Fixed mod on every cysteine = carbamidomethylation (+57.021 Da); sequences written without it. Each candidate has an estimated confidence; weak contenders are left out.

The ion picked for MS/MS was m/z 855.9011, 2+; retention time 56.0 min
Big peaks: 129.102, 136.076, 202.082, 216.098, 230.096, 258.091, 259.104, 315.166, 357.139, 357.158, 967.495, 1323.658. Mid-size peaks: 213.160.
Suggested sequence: SNGEPCVLPFTYNGR (0.90)
Modifications: only the fixed ones
Formula: C74H111N21O24S
Error: +2.6 ppm
Intensity explained: 48%
Bonds covered: 4 of 14
Taxon: Equus caballus
Precursor neutral mass: 1709.788 Da
Specificity: one end was not made by the enzyme
Order not fixed by the main ion series: S1-N2, P5-V7, L8-R15
Fragment matches: 136.08: Imm-Y, 202.08: b2, 259.10: b3, 357.16: internal-PCV, 967.50: y8, 1323.66: y11

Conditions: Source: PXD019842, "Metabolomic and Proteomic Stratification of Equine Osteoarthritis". Organism: Equus caballus. Sample details: material: synovial fluid; extract: ProteoMiner depleted. Digested with trypsin. Spectra from Q Exactive.